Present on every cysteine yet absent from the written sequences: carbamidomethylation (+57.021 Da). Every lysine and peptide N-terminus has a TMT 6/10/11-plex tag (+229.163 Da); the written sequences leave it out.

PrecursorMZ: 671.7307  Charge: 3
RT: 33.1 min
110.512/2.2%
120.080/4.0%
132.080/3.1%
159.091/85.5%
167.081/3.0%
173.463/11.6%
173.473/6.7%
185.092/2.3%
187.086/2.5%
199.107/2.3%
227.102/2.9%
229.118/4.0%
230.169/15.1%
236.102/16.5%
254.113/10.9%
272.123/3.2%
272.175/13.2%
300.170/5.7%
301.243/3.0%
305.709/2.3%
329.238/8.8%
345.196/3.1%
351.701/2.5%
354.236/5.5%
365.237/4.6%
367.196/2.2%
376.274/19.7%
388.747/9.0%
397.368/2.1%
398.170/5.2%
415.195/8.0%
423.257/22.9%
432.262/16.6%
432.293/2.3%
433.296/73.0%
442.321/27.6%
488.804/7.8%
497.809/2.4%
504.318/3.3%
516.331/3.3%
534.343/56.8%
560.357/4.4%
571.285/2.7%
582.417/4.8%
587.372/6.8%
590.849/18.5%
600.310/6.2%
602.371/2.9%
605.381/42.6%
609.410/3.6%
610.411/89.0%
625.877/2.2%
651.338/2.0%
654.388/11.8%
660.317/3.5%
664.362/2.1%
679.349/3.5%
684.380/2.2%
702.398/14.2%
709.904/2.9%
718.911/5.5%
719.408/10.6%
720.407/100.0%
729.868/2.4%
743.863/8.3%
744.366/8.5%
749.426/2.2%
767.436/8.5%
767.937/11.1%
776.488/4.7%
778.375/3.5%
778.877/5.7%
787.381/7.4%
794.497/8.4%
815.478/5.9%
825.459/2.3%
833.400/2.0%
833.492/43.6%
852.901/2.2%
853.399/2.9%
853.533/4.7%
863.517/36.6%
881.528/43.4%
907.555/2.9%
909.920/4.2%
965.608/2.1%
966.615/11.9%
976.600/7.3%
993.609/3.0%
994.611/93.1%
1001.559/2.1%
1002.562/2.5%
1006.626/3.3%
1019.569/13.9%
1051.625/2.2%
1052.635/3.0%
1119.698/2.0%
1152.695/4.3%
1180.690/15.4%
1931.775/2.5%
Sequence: VLPAPSSLWIDATGK (0.99)
Modifications: only the fixed ones; Elemental formula: C88[13C]8H155N19[15N]2O25; Error: -0.5 ppm; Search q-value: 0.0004; Protein: FAD-dependent oxidoreductase 2 FAD-binding domain-containing protein (CTHT_0020680, G0S3E1); Neutral mass: 2012.170 Da; Residues whose order the peaks leave open: P3-A4, P5-S6
Peak labels:
- immonium W, 159.09
- internal-PS-H2O, 167.08
- internal-PS, 185.09
- internal-ID, 229.12
- cleaved tag, 230.17
- internal-PSS-H2O, 254.11
- internal-PSS, 272.12
- internal-LW-CO, 272.18
- internal-LW, 300.17
- a1, 301.24
- b1, 329.24
- y5-H2O²⁺, 351.70
- y1, 376.27
- internal-WID, 415.20
- y2, 433.30
- b2, 442.32
- y3-H2O, 516.33
- y3, 534.34
- internal-PSSLW, 571.29
- a4, 582.42
- y4-H2O, 587.37
- y4, 605.38
- b4, 610.41
- y5, 720.41
- b6-H2O, 776.49
- b6, 794.50
- y6-H2O, 815.48
- y6, 833.49
- a7, 853.53
- b7-H2O, 863.52
- b7, 881.53
- a8, 966.62
- b8-H2O, 976.60
- b8, 994.61
- y7-H2O, 1001.56
- y7-H2O isotope, 1002.56
- y7, 1019.57
- a9, 1152.70
- b9, 1180.69

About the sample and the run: Biological source: Thermochaetoides thermophila. The sample: strain: CGMCC 3.17990; material: mycelium; medium: CCM medium; time: 3 days growth; temperature: 30, 50 and 55 °C mixed in one TMT set; fraction: 2. Proteolytic enzyme: trypsin. Recorded with HCD fragmentation (instrument: Q Exactive Plus).